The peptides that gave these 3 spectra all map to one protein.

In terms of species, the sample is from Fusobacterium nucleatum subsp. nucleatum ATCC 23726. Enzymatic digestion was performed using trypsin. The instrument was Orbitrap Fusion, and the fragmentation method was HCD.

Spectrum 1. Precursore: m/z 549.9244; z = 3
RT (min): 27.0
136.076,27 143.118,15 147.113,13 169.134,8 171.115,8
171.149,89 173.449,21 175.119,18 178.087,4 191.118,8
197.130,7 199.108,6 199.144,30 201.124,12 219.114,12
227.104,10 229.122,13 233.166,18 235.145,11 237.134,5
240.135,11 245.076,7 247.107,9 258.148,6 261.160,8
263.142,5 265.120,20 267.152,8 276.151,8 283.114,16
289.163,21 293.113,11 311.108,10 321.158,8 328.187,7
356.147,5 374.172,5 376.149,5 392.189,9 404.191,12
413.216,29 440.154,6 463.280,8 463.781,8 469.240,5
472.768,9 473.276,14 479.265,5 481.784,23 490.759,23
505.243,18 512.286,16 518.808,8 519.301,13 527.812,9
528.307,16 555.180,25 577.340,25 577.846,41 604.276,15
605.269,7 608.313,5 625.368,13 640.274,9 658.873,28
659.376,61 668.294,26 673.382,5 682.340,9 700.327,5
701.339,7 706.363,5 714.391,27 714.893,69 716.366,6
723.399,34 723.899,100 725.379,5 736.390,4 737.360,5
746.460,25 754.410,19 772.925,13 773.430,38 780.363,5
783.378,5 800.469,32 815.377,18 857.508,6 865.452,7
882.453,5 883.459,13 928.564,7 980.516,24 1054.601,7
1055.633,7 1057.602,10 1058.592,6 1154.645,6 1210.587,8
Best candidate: M[Oxidation]YEDIPEEIVHEK
Certainty: 0.99
Alternatives: nothing close
Peak assignments: 147.113: y1; 276.151: y2; 413.216: y3; 512.286: y4; 625.368: y5; 754.410: y6; 883.459: y7; 980.516: y8; 490.759: y8++; 311.108: b2; 440.154: b3; 555.180: b4; 258.148: y2-H2O; 736.390: y6-H2O; 865.452: y7-H2O; 247.107: b2-CH4SO; 283.114: a2; 136.076: imm Y

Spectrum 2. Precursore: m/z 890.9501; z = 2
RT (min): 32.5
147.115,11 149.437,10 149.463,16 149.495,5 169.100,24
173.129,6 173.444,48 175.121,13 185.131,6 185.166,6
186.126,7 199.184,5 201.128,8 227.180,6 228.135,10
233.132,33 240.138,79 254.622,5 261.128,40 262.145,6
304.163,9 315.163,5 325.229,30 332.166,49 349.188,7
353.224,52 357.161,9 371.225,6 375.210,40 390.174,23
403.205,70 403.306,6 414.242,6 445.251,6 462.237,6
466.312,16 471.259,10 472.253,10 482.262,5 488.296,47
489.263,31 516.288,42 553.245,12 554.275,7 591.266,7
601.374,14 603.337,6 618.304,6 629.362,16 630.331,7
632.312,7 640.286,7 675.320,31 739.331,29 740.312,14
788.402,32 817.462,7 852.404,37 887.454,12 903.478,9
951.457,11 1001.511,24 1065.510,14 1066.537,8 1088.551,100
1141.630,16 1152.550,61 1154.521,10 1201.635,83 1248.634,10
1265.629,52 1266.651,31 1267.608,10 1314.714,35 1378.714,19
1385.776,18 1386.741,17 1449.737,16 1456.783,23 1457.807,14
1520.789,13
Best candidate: YPAAIISNVLGEGM[Oxidation]SSR
Certainty: 0.99
Alternatives: nothing close
Peak assignments: 175.121: y1; 349.188: y3; 553.245: y5; 852.404: y8; 951.457: y9; 1065.510: y10; 1152.550: y11; 1265.629: y12; 1378.714: y13; 1449.737: y14; 1520.789: y15; 261.128: b2; 332.166: b3; 403.205: b4; 516.288: b5; 629.362: b6; 788.402: y8-CH4SO; 1001.511: y10-CH4SO; 1088.551: y11-CH4SO; 1201.635: y12-CH4SO; 1314.714: y13-CH4SO; 1456.783: y15-CH4SO; 233.132: a2; 304.163: a3; 488.296: a5; 601.374: a6; 240.138: PAA internal; 353.224: PAAI internal; 414.242: ISNV internal

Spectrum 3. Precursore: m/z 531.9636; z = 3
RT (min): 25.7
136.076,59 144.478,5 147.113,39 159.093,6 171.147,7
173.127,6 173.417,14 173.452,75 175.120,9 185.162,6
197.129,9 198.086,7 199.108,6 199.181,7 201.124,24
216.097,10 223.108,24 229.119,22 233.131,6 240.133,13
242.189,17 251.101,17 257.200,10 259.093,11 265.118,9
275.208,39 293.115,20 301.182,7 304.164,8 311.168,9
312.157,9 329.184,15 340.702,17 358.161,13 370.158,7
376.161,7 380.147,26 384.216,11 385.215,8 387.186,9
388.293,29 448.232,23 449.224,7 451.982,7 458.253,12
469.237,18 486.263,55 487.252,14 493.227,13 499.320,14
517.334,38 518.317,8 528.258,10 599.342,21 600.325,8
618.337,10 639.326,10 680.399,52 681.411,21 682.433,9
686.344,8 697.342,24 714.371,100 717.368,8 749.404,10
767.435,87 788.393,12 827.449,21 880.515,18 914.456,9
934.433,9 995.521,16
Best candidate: KEEVLDLSYEIKK
Certainty: 0.99
Alternatives: nothing close
Peak assignments: 147.113: y1; 275.208: y2; 388.293: y3; 517.334: y4; 680.399: y5; 340.702: y5++; 767.435: y6; 384.216: y6++; 880.515: y7; 387.186: b3; 486.263: b4; 599.342: b5; 714.371: b6; 827.449: b7; 257.200: y2-H2O; 499.320: y4-H2O; 240.133: b2-H2O; 370.158: b3-NH3; 469.237: b4-NH3; 697.342: b6-NH3; 449.224: b8-NH3++; 173.127: LS-CO internal; 201.124: LS internal; 223.108: SY-CO internal; 229.119: EV internal; 242.189: IK internal; 251.101: SY internal; 259.093: EE internal; 265.118: YE-CO internal; 293.115: YE internal; 358.161: EEV internal; 380.147: SYE internal; 493.227: LSYE internal; 136.076: imm Y

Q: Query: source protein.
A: Peptidase M16 inactive domain protein (HMPREF0397_0164, D5RAC9).

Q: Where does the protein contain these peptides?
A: MYEDIPEEIVHEK (131-143), KEEVLDLSYEIKK (214-226), YPAAIISNVLGEGMSSR (255-271).

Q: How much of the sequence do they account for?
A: They account for 43 of the protein's 408 residues (11%).